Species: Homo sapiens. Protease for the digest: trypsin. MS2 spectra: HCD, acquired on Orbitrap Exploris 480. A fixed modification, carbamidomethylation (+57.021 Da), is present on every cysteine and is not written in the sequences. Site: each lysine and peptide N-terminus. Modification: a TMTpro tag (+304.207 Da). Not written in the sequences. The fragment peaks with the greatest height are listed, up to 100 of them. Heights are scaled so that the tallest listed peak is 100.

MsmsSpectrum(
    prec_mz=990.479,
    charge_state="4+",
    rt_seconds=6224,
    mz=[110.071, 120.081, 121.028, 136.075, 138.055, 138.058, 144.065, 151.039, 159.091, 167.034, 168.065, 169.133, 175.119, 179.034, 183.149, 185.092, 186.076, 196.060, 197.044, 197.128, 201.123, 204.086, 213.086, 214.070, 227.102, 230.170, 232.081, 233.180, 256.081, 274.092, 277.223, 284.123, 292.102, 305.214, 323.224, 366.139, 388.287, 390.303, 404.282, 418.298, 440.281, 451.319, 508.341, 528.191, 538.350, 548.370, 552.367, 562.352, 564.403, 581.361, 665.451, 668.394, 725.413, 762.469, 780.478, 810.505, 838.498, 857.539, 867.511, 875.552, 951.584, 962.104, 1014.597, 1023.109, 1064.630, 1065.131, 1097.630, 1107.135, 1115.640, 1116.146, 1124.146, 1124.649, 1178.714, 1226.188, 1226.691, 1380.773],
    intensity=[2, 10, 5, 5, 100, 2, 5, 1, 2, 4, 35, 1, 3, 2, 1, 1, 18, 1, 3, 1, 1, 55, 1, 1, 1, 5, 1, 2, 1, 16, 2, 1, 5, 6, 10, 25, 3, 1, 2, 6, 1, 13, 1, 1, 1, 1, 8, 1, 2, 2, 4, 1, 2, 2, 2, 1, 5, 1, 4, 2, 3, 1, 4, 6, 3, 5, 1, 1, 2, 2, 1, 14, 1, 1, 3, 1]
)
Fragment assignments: 451.32 (y1 +K), 552.37 (y2 +T), 665.45 (y3 +I), 780.48 (y4 +D), 867.51 (y5 +S), 418.30 (b1 +I), 581.36 (b2 +Y), 668.39 (b3 +S), 725.41 (b4 +G), 838.50 (b5 +I), 951.58 (b6 +L), 1178.71 (b8 +NL), 1380.77 (b10 +SD), 762.47 (y4-H2O), 390.30 (a1), 810.51 (a5), 138.06 (HexNAc fragment oxonium), 144.07 (HexNAc fragment oxonium), 168.07 (HexNAc-2H2O oxonium), 186.08 (HexNAc-H2O oxonium), 204.09 (HexNAc oxonium), 274.09 (NeuAc-H2O oxonium), 292.10 (NeuAc oxonium), 366.14 (HexHexNAc oxonium), 528.19 (Hex2HexNAc oxonium), 1023.11 (Y0(2+)), 1124.65 (Y1(2+)), 1226.19 (Y2(2+)), 201.12 (internal-LS), 136.08 (imm. Y), 305.21 (tag ion), 1226.69 (Y2(2+) M+1)
Potential peptides:
- IYSGILN[+1913.6770]LSDITK - probable
Mods: an N-glycan of composition HexNAc4Hex5NeuAc1 on N7 | Chemical formula: C154[13C]14H278N22[15N]4O80 | Theoretical neutral mass: 3957.8836 Da | Cleavages seen: 11 of 12 | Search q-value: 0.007 | Taxon: Homo sapiens | Observed mass: 3957.887 Da